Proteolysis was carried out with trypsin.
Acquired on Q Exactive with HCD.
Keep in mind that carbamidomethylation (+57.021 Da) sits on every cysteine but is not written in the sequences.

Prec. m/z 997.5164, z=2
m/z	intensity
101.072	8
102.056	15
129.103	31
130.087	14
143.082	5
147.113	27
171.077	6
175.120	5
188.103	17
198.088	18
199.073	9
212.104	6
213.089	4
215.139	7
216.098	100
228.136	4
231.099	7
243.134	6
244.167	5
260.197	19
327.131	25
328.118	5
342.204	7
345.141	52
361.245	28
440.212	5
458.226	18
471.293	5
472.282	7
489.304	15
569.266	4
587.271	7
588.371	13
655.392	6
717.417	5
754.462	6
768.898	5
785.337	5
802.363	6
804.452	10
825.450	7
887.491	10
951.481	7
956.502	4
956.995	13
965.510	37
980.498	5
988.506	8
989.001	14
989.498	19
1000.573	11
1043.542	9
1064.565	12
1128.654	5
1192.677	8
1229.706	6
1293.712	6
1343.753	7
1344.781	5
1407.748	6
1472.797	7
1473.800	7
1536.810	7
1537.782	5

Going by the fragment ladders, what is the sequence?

Taking the precursor at m/z 997.5164 with its charge of 2+, we get a neutral mass of 1993.018 Da.

Reading the y ions from the C-terminus, with water plus a proton (19.018) as the start:
y1 147.113: +128.095 = K
y2 260.197: +113.084 = L/I
y3 361.245: +101.048 = T
y4 489.304: +128.059 = Q
y5 588.371: +99.067 = V
y6 717.417: +129.046 = E
y7 804.452: +87.035 = S
y8 951.481: +147.029 = M(+15.99)
y9 1064.565: +113.084 = L/I
y10 1192.677: +128.112 = K
y11 1293.712: +101.035 = T
y12 1407.748: +114.036 = N
y13 1536.810: +129.062 = E
Delta mass, final y ion to intact peptide (MH+): 457.22 = a gap, not read here

Starting from a proton (1.007), the b series reads from the N-terminus:
b2 216.098: +215.091 = perhaps N + T, or Q + S (order unknown)
b3 345.141: +129.043 = E
b4 458.226: +113.085 = L/I
b5 587.271: +129.045 = E
b7 802.363: +215.092 = perhaps N + T, or Q + S (order unknown)
b9 1043.542: +241.179 = perhaps K + L/I (order unknown)

Sequence with mass gaps: {215.091}ELENTKLM[Oxidation]SEVQTLK. Read L as L or I.

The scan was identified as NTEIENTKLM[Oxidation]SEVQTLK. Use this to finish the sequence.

215.091 Da is NT, whose residues add up to 215.091.
Total: 1993.004 Da calculated, 1993.018 Da from the precursor.

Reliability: 0.99
Peak assignments: y1 147.113, y2 260.197, y3 361.245, y4 489.304, y5 588.371, y6 717.417, y7 804.452, y8 951.481, y9 1064.565, y10 1192.677, y11 1293.712, y12 1407.748, y13 1536.810, y13^2 768.898, y14^2 825.450, b2 216.098, b3 345.141, b4 458.226, b5 587.271, b7 802.363, b9 1043.542, y1-H2O 129.103, y1-NH3 130.087, y4-H2O 471.293, y4-NH3 472.282, y8-CH4SO 887.491, y9-CH4SO 1000.573, y11-CH4SO 1229.706, y12-CH4SO 1343.753, y13-CH4SO 1472.797, b2-H2O 198.088, b2-NH3 199.073, b3-H2O 327.131, b3-NH3 328.118, b4-H2O 440.212, b5-H2O 569.266, b7-NH3 785.337, a2 188.103, parent-CH4SO^2 965.510, parent-H2O^2 988.506, parent-NH3^2 989.001, TE-H2O internal 213.089, TL internal 215.139, VQ internal 228.136, TE internal 231.099, EI internal 243.134, Imm-Q 101.072, Imm-E 102.056, parent-NH3^2 13C 989.498, y13-CH4SO 13C 1473.800